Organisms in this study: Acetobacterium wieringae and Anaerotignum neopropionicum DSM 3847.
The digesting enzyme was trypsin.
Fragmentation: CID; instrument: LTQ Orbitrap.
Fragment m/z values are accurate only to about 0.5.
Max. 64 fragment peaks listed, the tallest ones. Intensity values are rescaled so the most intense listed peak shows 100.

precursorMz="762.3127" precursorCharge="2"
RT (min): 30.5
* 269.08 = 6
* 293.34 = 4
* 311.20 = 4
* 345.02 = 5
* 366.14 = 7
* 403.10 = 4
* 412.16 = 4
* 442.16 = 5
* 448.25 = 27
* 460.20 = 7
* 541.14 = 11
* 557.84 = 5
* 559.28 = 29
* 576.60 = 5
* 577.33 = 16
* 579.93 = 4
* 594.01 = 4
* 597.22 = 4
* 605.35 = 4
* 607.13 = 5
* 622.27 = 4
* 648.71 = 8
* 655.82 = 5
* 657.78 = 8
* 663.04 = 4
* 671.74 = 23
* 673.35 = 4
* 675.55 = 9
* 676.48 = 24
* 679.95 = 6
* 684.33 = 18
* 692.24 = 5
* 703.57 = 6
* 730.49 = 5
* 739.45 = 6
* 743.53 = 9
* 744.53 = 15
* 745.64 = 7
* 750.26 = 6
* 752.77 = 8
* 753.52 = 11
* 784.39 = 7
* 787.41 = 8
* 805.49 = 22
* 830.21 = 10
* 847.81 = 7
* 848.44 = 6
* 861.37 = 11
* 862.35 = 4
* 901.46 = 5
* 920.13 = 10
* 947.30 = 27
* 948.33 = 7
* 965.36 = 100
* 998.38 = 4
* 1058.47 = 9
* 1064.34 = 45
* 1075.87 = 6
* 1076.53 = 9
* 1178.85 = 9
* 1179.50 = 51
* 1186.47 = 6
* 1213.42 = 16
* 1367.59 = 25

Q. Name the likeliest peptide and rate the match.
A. GVGMDVC(cam)EVEHEY
Posterior probability: 99%

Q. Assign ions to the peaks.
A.
y2 311.20
y3 448.25
y4 577.33
y5 676.48
y6 805.49
y7 965.36
y8 1064.34
y9 1179.50
y10++ 655.82
y11 1367.59
y11++ 684.33
b4 345.02
b5 460.20
b6 559.28
b8 848.44
b10 1076.53
b11 1213.42
b12++ 671.74
y6-H2O 787.41
y11-H2O++ 675.55
b5-H2O 442.16
b6-H2O 541.14
b8-H2O 830.21
b10-H2O 1058.47
b9 or y7-H2O 947.30
parent-H2O++ 753.52

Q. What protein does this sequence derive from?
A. D-lactate dehydrogenase (ldhA, A0A136WBX3, Anaerotignum neopropionicum), residues 251 to 263.

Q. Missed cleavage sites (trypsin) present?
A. No, none.

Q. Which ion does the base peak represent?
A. What appears at m/z 965.36 is y7, namely the last 7 residues (CEVEHEY), charge 1+.